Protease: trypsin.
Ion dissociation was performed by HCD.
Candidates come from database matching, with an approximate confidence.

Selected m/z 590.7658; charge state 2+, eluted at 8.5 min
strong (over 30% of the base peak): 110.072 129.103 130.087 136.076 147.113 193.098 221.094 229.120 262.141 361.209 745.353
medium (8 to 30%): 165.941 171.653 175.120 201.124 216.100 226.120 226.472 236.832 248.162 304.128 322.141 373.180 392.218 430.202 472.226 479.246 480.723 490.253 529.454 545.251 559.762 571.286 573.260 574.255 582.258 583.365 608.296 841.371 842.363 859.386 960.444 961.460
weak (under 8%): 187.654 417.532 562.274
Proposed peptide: GYTNHESSGTK 99%
PTMs: none; Formula: C48H73N15O20; Monoisotopic mass: 1179.5156 Da; Precursor mass error: +1.2 ppm; Bond coverage: 8 of 10; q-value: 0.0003
Annotation: 193.10 is a2 | 129.10 is y1-H2O | 147.11 is y1 | 130.09 is y1-NH3 | 136.08 is imm. Y | 110.07 is imm. H | 221.09 is b2 | 745.35 is y7 | 859.39 is y8 | 960.44 is y9 | 608.30 is y6 | 479.25 is y5 | 322.14 is b3 | 480.72 is y9(2+) | 373.18 is y7(2+) | 582.26 is p-NH3(2+) | 392.22 is y4 | 430.20 is y8(2+) | 248.16 is y2 | 216.10 is int TN | 304.13 is b3-H2O | 842.36 is y8-NH3